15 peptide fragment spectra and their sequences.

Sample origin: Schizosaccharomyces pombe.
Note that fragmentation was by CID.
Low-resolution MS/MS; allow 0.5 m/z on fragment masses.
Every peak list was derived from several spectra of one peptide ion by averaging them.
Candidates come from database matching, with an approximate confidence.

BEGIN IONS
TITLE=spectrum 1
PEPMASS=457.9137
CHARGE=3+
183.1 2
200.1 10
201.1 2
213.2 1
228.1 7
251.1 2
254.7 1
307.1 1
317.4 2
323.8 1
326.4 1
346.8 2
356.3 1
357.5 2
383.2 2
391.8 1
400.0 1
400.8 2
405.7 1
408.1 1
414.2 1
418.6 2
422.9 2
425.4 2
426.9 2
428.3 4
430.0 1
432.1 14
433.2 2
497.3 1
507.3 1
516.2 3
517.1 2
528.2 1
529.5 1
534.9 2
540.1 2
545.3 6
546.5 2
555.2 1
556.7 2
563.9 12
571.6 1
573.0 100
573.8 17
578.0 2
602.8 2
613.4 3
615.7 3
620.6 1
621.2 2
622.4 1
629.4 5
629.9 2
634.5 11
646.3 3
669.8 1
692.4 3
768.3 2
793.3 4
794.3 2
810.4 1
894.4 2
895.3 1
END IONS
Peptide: NLIHSDFLDAVK [secure, 99%]
Fragment annotation: 432.1 y4, 545.3 y5 +L, 692.4 y6 +F, 894.4 y8 +SD, 516.2 y9²⁺ +H, 573.0 y10²⁺ +I, 629.4 y11²⁺ +L, 613.4 b11²⁺, 200.1 a2, 563.9 b10²⁺ or y10-H2O²⁺, 433.2 y4 isotope, 895.3 y8 isotope

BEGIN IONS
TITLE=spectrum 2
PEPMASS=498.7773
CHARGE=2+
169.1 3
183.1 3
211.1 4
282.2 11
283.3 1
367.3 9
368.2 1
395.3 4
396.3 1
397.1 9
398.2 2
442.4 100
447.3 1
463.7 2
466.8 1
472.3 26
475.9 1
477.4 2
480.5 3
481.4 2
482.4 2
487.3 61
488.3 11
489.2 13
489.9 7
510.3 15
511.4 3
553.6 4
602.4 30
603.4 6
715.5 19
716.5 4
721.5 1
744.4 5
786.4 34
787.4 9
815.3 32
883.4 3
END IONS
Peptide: LPAIDPNTR [secure, 99%]
Fragment annotation: 487.3 y4, 602.4 y5 +D, 715.5 y6 +I, 786.4 y7 +A, 883.4 y8 +P, 442.4 y8²⁺, 211.1 b2 +LP, 282.2 b3 +A, 395.3 b4 +I, 510.3 b5 +D, 721.5 b7 +PN, 183.1 a2, 367.3 a4, 489.9 prec-H2O²⁺, 396.3 b4 isotope, 488.3 y4 isotope, 511.4 b5 isotope, 603.4 y5 isotope, 716.5 y6 isotope, 787.4 y7 isotope

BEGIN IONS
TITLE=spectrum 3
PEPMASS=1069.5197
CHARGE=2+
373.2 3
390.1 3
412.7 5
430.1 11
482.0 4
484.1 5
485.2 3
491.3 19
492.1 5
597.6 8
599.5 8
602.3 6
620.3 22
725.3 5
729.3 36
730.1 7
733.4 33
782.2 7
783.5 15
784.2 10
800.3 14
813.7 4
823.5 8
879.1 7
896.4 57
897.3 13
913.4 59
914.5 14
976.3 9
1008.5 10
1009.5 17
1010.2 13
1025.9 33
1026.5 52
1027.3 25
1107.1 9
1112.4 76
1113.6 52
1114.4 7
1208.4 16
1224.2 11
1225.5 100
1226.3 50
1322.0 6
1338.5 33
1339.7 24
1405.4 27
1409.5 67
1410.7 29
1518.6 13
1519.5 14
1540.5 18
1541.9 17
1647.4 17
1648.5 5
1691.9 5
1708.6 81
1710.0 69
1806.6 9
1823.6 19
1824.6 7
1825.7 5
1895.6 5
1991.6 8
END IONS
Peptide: NEADPAMAILSEYLETGSVK [secure, 99%]
Fragment annotation: 390.1 y4, 491.3 y5 +T, 620.3 y6 +E, 733.4 y7 +L, 896.4 y8 +Y, 1112.4 y10 +SE, 1225.5 y11 +L, 1338.5 y12 +I, 1409.5 y13 +A, 1540.5 y14 +M, 1708.6 y16 +PA, 1823.6 y17 +D, 430.1 b4, 729.3 b7 +PAM, 800.3 b8 +A, 913.4 b9 +I, 1026.5 b10 +L, 1405.4 b13 +SEY, 1518.6 b14 +L, 1991.6 b19, 373.2 y4-NH3, 602.3 y6-H2O, 1208.4 y11-NH3, 1691.9 y16-NH3, 782.2 b8-H2O, 1009.5 b10-NH3, 1008.5 b10-H2O or y9-NH3, 492.1 y5 isotope, 897.3 y8 isotope, 914.5 b9 isotope, 1027.3 b10 isotope, 1113.6 y10 isotope, 1226.3 y11 isotope, 1339.7 y12 isotope, 1410.7 y13 isotope, 1519.5 b14 isotope, 1824.6 y17 isotope

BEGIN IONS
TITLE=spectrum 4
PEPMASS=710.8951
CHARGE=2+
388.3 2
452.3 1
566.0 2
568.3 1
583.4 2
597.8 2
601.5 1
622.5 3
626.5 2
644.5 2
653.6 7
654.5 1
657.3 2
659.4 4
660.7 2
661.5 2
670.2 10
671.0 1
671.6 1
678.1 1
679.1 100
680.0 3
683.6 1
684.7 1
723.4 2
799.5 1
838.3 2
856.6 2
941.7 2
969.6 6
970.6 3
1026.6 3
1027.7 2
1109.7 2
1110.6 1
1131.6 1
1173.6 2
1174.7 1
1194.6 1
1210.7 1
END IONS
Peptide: ILSIRDTGIGM[+15.9949]TK [probable, 90%]
Fragment annotation: 622.5 y6, 723.4 y7 +T, 597.8 y11²⁺, 969.6 b9, 1026.6 b10 +G, 970.6 b9 isotope, 1027.7 b10 isotope

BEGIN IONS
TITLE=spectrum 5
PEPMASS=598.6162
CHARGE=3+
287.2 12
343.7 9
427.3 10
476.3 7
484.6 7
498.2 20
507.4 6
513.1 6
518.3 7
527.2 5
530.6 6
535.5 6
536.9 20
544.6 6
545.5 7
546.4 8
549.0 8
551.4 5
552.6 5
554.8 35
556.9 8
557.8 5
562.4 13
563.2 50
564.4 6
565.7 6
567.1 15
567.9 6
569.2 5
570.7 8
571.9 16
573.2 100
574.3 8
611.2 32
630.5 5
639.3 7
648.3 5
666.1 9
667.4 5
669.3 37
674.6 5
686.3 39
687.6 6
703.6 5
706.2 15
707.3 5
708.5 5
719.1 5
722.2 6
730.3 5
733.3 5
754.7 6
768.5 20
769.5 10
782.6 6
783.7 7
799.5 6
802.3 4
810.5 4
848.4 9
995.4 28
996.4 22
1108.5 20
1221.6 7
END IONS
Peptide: QQYPSEDFILPDADR [secure, 99%]
Fragment annotation: 476.3 y4, 573.2 y5 +P, 287.2 y5²⁺, 686.3 y6 +L, 343.7 y6²⁺, 799.5 y7 +I, 639.3 y11²⁺, 733.3 b6, 848.4 b7 +D, 995.4 b8 +F, 498.2 b8²⁺, 1108.5 b9 +I, 554.8 b9²⁺, 1221.6 b10 +L, 611.2 b10²⁺, 810.5 b14²⁺, 669.3 y6-NH3, 574.3 y5 isotope, 996.4 b8 isotope

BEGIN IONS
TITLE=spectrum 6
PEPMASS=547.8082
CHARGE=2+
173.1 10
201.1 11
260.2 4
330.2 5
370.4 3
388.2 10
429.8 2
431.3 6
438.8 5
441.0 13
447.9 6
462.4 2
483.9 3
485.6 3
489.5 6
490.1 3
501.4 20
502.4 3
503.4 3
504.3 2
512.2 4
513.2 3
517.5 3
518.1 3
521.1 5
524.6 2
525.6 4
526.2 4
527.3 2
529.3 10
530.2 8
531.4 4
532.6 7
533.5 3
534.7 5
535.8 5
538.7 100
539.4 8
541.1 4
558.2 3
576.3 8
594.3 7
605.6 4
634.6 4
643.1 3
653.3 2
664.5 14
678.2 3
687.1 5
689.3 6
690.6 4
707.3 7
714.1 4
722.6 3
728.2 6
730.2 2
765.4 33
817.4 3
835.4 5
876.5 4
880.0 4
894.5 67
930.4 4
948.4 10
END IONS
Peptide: SLETYLQIK [secure, 99%]
Fragment annotation: 260.2 y2 +IK, 388.2 y3 +Q, 501.4 y4 +L, 664.5 y5 +Y, 765.4 y6 +T, 894.5 y7 +E, 201.1 b2 +SL, 330.2 b3 +E, 431.3 b4 +T, 594.3 b5 +Y, 707.3 b6 +L, 835.4 b7 +Q, 948.4 b8 +I, 876.5 y7-H2O, 576.3 b5-H2O, 689.3 b6-H2O, 817.4 b7-H2O, 930.4 b8-H2O, 173.1 a2, 538.7 prec-H2O²⁺, 502.4 y4 isotope

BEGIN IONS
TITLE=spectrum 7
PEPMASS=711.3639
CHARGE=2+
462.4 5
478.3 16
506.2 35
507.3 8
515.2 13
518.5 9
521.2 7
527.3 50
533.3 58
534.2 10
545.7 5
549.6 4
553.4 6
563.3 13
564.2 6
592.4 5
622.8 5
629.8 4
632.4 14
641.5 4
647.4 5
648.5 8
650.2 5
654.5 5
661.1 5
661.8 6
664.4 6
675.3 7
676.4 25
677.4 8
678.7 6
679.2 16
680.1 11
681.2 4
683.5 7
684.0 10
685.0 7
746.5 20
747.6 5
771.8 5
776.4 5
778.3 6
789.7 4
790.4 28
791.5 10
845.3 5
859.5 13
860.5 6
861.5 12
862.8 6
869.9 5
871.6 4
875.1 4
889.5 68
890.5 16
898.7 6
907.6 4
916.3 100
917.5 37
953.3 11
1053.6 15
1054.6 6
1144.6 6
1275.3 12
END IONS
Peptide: Q[-17.0265]GTVHGLNVPTGMK [secure, 99%]
Fragment annotation: 533.3 y5, 632.4 y6 +V, 746.5 y7 +N, 859.5 y8 +L, 1053.6 y10 +HG, 527.3 y10²⁺, 506.2 b5, 563.3 b6 +G, 676.4 b7 +L, 790.4 b8 +N, 889.5 b9 +V, 1144.6 b12 +PTG, 515.2 y5-H2O, 518.5 y10-H2O²⁺, 478.3 a5, 861.5 a9, 507.3 b5 isotope, 534.2 y5 isotope, 564.2 b6 isotope, 677.4 b7 isotope, 747.6 y7 isotope, 791.5 b8 isotope, 860.5 y8 isotope, 890.5 b9 isotope, 1054.6 y10 isotope

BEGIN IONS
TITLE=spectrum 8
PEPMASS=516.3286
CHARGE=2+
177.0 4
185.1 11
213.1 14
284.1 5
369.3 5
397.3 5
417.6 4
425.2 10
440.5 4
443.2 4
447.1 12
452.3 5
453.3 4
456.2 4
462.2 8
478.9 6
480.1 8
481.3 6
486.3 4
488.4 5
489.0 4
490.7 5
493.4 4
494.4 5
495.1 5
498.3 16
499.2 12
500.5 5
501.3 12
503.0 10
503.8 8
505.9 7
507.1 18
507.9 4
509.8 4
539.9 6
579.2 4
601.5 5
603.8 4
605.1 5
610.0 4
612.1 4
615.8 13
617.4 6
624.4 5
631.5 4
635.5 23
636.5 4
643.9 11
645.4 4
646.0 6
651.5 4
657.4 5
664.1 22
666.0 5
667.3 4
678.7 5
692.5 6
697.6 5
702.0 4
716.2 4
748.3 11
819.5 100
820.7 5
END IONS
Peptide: LVAIFLVEK [secure, 98%]
Fragment annotation: 488.4 y4, 635.5 y5 +F, 748.3 y6 +I, 819.5 y7 +A, 213.1 b2 +LV, 284.1 b3 +A, 397.3 b4 +I, 657.4 b6 +FL, 617.4 y5-H2O, 185.1 a2, 507.1 prec-H2O²⁺, 636.5 y5 isotope

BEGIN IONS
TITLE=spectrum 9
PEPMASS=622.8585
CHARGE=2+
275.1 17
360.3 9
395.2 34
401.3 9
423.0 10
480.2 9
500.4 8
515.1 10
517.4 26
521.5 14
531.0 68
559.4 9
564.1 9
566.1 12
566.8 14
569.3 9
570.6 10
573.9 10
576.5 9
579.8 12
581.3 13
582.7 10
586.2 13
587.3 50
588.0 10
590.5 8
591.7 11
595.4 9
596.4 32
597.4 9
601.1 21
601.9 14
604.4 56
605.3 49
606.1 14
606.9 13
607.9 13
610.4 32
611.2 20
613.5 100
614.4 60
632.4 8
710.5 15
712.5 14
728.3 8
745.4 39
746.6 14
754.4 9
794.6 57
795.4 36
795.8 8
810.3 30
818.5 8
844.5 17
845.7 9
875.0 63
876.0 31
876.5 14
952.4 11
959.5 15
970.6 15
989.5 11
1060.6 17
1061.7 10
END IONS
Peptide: LATDVLDIEKK [secure, 99%]
Fragment annotation: 275.1 y2 +KK, 517.4 y4 +IE, 632.4 y5 +D, 745.4 y6 +L, 844.5 y7 +V, 423.0 y7²⁺, 959.5 y8 +D, 1060.6 y9 +T, 531.0 y9²⁺, 401.3 b4, 728.3 b7 +VLD, 970.6 b9 +IE, 595.4 b6-H2O, 952.4 b9-H2O, 746.6 y6 isotope, 1061.7 y9 isotope

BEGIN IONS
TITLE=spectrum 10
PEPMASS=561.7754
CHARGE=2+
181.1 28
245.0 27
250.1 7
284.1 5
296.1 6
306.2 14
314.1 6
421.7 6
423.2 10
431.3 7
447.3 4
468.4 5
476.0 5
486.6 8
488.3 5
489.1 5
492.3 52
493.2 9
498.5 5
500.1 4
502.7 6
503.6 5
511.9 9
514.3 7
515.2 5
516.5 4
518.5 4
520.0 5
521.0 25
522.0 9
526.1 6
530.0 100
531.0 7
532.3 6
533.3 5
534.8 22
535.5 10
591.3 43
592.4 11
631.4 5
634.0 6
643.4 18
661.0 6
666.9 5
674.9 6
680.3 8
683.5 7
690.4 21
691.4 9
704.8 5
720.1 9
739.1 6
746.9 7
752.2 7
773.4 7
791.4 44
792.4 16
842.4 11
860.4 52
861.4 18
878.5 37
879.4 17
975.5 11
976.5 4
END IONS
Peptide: M[+15.9949]PSTVVWMR [secure, 99%]
Fragment annotation: 306.2 y2 +MR, 492.3 y3 +W, 591.3 y4 +V, 690.4 y5 +V, 791.4 y6 +T, 878.5 y7 +S, 975.5 y8 +P, 488.3 y8²⁺, 245.0 b2 +M[+15.9949]P, 532.3 b5 +STV, 631.4 b6 +V, 773.4 y6-H2O, 314.1 b3-H2O, 514.3 b5-H2O, 493.2 y3 isotope, 592.4 y4 isotope, 691.4 y5 isotope, 792.4 y6 isotope, 879.4 y7 isotope, 976.5 y8 isotope

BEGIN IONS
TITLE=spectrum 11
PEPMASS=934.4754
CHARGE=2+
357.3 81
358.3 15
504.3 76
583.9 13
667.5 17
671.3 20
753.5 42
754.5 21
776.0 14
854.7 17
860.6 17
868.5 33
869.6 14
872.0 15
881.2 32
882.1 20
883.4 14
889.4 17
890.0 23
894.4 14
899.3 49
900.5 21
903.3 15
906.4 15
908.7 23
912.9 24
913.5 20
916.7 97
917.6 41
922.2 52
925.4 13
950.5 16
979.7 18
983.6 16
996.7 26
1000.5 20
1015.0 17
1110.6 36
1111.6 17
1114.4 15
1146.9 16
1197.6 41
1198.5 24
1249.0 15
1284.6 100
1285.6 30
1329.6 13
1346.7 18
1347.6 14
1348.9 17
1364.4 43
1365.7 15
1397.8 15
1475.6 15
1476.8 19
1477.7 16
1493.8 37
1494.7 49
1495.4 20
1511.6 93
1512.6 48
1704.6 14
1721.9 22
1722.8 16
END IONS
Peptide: LLDELSSNQNSYFPLK [secure, 99%]
Fragment annotation: 357.3 y3 +PLK, 504.3 y4 +F, 667.5 y5 +Y, 868.5 y7 +NS, 1110.6 y9 +NQ, 1197.6 y10 +S, 1284.6 y11 +S, 1397.8 y12 +L, 671.3 b6, 1000.5 b9 +SNQ, 1511.6 b13, 1721.9 b15 +PL, 1346.7 b12-H2O, 1493.8 b13-H2O, 1494.7 b13-NH3, 925.4 prec-H2O²⁺, 358.3 y3 isotope, 869.6 y7 isotope, 1111.6 y9 isotope, 1198.5 y10 isotope, 1285.6 y11 isotope, 1512.6 b13 isotope, 1722.8 b15 isotope

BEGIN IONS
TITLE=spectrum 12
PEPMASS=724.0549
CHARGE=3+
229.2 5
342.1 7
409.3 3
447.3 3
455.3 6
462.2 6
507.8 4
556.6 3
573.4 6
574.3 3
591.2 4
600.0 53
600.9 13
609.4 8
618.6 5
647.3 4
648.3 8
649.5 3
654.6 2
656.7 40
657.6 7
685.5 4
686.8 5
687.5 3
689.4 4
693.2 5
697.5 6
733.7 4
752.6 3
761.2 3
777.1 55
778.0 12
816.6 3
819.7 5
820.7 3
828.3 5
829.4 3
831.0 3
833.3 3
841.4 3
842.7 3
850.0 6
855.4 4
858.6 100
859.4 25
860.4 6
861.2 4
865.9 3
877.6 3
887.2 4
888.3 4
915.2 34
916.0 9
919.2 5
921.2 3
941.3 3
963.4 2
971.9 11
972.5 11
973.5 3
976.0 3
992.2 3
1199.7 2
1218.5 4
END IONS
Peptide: LDLLYLQLPSSVNHDSSLR [secure, 99%]
Fragment annotation: 462.2 y4, 828.3 y7 +NHD, 507.8 y9²⁺ +SV, 600.0 y11²⁺ +PS, 656.7 y12²⁺ +L, 777.1 y14²⁺ +LQ, 858.6 y15²⁺ +Y, 915.2 y16²⁺ +L, 971.9 y17²⁺ +L, 648.3 y17³⁺, 229.2 b2 +LD, 342.1 b3 +L, 455.3 b4 +L, 972.5 b8, 841.4 b7-H2O, 829.4 y7 isotope, 973.5 b8 isotope

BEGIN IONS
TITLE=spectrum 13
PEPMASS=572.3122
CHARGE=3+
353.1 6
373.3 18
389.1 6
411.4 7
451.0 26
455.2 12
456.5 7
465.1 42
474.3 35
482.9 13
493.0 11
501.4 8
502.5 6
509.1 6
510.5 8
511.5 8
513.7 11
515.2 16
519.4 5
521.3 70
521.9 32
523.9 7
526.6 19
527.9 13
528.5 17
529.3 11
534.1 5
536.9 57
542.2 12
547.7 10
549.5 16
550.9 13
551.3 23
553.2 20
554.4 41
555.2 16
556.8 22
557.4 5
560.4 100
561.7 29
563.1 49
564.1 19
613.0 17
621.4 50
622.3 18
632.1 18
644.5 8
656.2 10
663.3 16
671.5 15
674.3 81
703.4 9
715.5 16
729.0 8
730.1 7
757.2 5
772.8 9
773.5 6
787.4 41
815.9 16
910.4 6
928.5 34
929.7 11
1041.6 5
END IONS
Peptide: QQISETQIIVTTPEK [secure, 99%]
Fragment annotation: 373.3 y3 +PEK, 474.3 y4 +T, 674.3 y6 +VT, 787.4 y7 +I, 451.0 y8²⁺ +I, 515.2 y9²⁺ +Q, 928.5 b8, 465.1 b8²⁺, 1041.6 b9 +I, 521.3 b9²⁺, 621.4 b11²⁺ +VT, 557.4 y5-H2O, 910.4 b8-H2O

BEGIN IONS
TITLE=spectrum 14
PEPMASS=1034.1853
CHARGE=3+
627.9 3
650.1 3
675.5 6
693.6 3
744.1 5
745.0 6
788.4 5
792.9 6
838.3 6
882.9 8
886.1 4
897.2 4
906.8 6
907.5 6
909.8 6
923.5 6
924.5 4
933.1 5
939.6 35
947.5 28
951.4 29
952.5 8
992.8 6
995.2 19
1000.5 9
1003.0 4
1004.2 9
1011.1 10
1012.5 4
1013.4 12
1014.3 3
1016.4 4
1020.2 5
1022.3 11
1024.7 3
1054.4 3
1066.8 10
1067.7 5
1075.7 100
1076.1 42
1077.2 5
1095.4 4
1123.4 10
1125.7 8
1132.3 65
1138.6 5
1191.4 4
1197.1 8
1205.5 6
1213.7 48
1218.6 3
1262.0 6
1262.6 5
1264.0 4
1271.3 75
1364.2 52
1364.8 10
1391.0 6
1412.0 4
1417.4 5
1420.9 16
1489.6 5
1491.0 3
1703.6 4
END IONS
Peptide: LFLWDYLSGQNFQAYEDLSHTIVNVK [secure, 99%]
Fragment annotation: 1125.7 y10, 627.9 y11²⁺ +E, 745.0 y13²⁺ +AY, 882.9 y15²⁺ +FQ, 939.6 y16²⁺ +N, 1075.7 y19²⁺ +SGQ, 1132.3 y20²⁺ +L, 1213.7 y21²⁺ +Y, 1271.3 y22²⁺ +D, 1364.2 y23²⁺ +W, 1420.9 y24²⁺ +L, 947.5 y24³⁺, 675.5 b5, 838.3 b6 +Y, 951.4 b7 +L, 1095.4 b9 +SG, 1066.8 y19-H2O²⁺, 1123.4 y20-H2O²⁺ or y20-NH3²⁺, 952.5 b7 isotope

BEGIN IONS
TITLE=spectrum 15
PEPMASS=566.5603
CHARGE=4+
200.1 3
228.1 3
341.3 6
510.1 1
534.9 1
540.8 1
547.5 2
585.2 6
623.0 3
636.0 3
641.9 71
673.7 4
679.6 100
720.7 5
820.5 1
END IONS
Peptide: NLIGLINTHPYLELSHVSSR [probable, 90%]
Fragment annotation: 585.2 y5, 547.5 y14³⁺, 623.0 y16³⁺ +LI, 641.9 y17³⁺ +G, 679.6 y18³⁺ +I, 228.1 b2 +NL, 341.3 b3 +I, 200.1 a2